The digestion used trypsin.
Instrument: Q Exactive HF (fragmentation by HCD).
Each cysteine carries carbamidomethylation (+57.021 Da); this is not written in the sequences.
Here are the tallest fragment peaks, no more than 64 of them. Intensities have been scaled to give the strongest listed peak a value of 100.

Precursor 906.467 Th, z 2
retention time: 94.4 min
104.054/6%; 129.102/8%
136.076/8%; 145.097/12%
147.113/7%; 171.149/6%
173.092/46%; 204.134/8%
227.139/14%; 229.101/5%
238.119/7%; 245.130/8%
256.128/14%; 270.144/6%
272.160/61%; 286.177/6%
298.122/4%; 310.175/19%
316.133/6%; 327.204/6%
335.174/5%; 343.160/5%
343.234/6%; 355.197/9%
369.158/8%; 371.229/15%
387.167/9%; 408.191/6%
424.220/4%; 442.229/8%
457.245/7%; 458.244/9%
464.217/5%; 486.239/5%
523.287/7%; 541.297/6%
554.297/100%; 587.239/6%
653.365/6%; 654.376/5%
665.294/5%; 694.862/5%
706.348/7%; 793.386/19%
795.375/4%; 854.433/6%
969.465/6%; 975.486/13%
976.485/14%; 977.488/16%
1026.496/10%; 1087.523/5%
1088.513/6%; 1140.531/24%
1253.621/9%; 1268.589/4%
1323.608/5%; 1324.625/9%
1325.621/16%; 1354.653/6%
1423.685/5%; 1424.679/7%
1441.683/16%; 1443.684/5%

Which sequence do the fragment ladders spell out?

Charge 2+ and m/z 906.467 put the neutral mass of the precursor at 1810.919 Da.

y series read C-terminus first; origin at water plus a proton (19.018):
y1 147.113: +128.095 = K
y2 310.175: +163.062 = Y
y3 457.245: +147.070 = F
y4 554.297: +97.052 = P
y5 653.365: +99.068 = V
y7 854.433: +201.068 = a mass that would fit N + S
y8 969.465: +115.032 = D
y9 1026.496: +57.031 = G
y10 1140.531: +114.035 = N
y11 1253.621: +113.090 = L/I
y12 1354.653: +101.032 = T
y13 1441.683: +87.030 = S
Step from the last y ion to MH+: 370.24 = an unresolved gap

In the b series, reading runs from the N-terminus and begins at a proton (1.007):
b2 173.092: +172.085 = a mass that would fit A + T
b3 272.160: +99.068 = V
b4 371.229: +99.069 = V

Together the steps give (172.085 Da)VVSTLNGD(201.068 Da)VPFYK, with each open stretch written as its mass. I and L are not distinguished.

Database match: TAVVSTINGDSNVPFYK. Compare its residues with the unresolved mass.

172.085: TA, 172.085 by calculation
201.068: SN, 201.075 by calculation
Its calculated mass is 1810.910 Da, and the precursor gives 1810.919.

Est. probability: 90%
Peaks accounted for: y4 = 554.297, b3 = 272.160, b2 = 173.092, y10 = 1140.531, y2 = 310.175, y13 = 1441.683, b4 = 371.229, a2 = 145.097, y9 = 1026.496, y11 = 1253.621, y1-H2O = 129.102, Imm-Y = 136.076, internal PF = 245.130, y1 = 147.113, y13-NH3 = 1424.679, y3 = 457.245, y12 = 1354.653, y7 = 854.433, a4 = 343.234, internal PFY = 408.191, y5 = 653.365, internal VVS = 286.177, y8 = 969.465, b6-H2O = 541.297, b7-H2O = 654.376, y13-H2O = 1423.685
Likely interfering peptide: MPSAVGYQPTLAEEMGK (2+, m/z 904.93): y2 = 204.134, b2 = 229.101, b3 = 316.133, y3 = 335.174, b4 = 387.167, y4 = 464.217, b5 = 486.239, y9 = 975.486